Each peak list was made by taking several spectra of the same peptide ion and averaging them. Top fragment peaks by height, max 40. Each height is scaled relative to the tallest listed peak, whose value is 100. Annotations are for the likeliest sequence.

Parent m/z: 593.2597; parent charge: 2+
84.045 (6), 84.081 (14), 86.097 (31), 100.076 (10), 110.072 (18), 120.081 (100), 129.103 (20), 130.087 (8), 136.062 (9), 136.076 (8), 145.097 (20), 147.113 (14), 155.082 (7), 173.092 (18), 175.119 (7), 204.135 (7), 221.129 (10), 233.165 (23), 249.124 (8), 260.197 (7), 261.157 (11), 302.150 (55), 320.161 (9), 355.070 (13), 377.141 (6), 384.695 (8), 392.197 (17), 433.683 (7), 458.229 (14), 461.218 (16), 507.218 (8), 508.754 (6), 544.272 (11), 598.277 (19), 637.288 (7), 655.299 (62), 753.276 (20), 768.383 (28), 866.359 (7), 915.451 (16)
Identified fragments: 84.081 -> immonium K-NH3, 86.097 -> immonium L/I, 110.072 -> immonium H, 120.081 -> immonium F, 129.103 -> y1-H2O+, 130.087 -> y1-NH3+, 145.097 -> a2+, 147.113 -> y1+, 155.082 -> b2-H2O+, 173.092 -> b2+, 204.135 -> y2+, 221.129 -> internal TF-CO, 249.124 -> internal TF, 261.157 -> y3+, 302.150 -> b3-H2O+, 320.161 -> b3+, 377.141 -> y7++, 384.695 -> y8-H3PO4++, 392.197 -> y4+, 433.683 -> y8++, 458.229 -> y9-H3PO4++, 461.218 -> y5-H3PO4+, 507.218 -> y9++, 508.754 -> y10-H3PO4++, 544.272 -> prec-H3PO4++, 598.277 -> y6-H3PO4+, 655.299 -> y7-H3PO4+, 753.276 -> y7+, 768.383 -> y8-H3PO4+, 866.359 -> y8+, 915.451 -> y9-H3PO4+
Ranked matches: {"ATFIGHS(ph)MGGK": "confident"}
Modified residues: phosphorylation on S7; Monoisotopic mass: 1184.5049 Da; Matched intensity: 87%; Backbone bonds with an ion: 7 of 10; From protein: Esterase YbfF (ybfF, P75736); Protein positions: 83-93; Protein's organism: Escherichia coli; Order taken from the database: A1-T2, G5-S7

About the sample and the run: Source species: Escherichia coli. Fragmentation used: HCD.